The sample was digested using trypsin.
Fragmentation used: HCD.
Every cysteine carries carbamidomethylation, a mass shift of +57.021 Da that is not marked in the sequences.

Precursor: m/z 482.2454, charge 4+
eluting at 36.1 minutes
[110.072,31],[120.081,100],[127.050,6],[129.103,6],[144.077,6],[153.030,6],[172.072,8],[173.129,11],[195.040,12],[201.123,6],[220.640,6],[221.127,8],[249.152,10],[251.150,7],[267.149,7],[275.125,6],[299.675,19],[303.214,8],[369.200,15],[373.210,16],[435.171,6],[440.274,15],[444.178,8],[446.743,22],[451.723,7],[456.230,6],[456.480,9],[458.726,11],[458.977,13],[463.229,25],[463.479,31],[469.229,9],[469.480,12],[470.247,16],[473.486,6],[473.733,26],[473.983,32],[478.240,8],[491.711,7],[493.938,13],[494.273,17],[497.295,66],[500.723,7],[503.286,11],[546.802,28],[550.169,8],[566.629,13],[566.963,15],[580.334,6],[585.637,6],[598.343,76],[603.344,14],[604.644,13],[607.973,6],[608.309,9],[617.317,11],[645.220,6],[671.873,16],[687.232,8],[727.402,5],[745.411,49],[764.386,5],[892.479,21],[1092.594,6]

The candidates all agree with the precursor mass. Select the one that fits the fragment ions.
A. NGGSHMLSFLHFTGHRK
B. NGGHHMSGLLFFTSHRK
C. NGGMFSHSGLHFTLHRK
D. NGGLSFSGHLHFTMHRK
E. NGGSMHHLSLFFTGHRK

Option E.

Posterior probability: 99%
Peak labels:
m/z 110.07: imm H
m/z 120.08: imm F
m/z 129.10: y1-H2O
m/z 144.08: a2
m/z 172.07: b2
m/z 173.13: LS-CO internal
m/z 201.12: LS internal
m/z 220.64: y3(2+)
m/z 249.15: y4(2+)
m/z 251.15: HL internal
m/z 275.13: HH internal
m/z 299.68: y5(2+)
m/z 303.21: y2
m/z 373.21: y6(2+)
m/z 440.27: y3
m/z 446.74: y7(2+)
m/z 493.94: y12(3+)
m/z 494.27: y12(3+) 13C
m/z 497.30: y4
m/z 503.29: y8(2+)
m/z 546.80: y9(2+)
m/z 566.63: y14(3+)
m/z 566.96: y14(3+) 13C
m/z 580.33: y5-H2O
m/z 585.64: y15(3+)
m/z 598.34: y5
m/z 603.34: y10(2+)
m/z 604.64: y16(3+)
m/z 671.87: y11(2+)
m/z 727.40: y6-H2O
m/z 745.41: y6
m/z 892.48: y7
m/z 1092.59: y9